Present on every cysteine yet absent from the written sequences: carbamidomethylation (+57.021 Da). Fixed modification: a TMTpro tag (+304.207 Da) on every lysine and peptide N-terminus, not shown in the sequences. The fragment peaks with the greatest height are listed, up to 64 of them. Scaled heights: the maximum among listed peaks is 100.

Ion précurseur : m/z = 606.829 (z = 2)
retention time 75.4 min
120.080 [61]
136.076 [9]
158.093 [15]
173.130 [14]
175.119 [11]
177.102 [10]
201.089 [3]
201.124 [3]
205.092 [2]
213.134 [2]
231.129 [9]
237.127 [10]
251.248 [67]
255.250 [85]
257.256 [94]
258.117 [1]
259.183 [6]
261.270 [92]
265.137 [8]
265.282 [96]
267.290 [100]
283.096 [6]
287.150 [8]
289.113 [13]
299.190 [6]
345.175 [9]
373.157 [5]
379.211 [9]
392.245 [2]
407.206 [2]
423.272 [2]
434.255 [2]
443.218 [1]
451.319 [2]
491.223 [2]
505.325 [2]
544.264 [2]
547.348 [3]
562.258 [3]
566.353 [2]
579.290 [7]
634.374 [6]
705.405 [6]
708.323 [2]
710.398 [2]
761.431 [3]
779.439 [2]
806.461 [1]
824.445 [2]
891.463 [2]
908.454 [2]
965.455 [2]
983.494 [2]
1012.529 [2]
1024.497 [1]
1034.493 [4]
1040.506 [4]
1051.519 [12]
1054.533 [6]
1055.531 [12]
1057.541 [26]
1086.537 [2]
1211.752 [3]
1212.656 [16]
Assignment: SLEAEGFR
Confidence in the match: 0.90
Modified residues: only the fixed ones
Theoretical neutral mass: 1211.6471 Da
Matched intensity: 16%
Fragment annotation: 120.08: immonium F; 158.09: y1-NH3; 175.12: y1; 379.21: y3; 392.25: b1; 491.22: y4-NH3; 505.33: b2; 562.26: y5-NH3; 579.29: y5; 634.37: b3; 705.41: b4; 708.32: y6; 891.46: b6; 1212.66: p

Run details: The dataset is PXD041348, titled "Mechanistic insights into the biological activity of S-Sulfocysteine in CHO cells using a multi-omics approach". The sample material stems from Cricetulus griseus. Cell pellets lysed in RIPA, reduced/alkylated, on-bead trypsin digestion (KingFisher), TMTpro 16plex labeling, mixed, high-pH reversed-phase fractionation; nanoLC on Aurora C18 column with timsTOF Pro in DDA-PASEF positive mode. Experimental condition: run type: fraction series; strain: CHO-K1 GS; material: cells; extract: tryptic peptides, high pH reversed-phase fraction; fraction: fraction 2. Cleavage enzyme: trypsin. For these measurements the instrument was timsTOF Pro.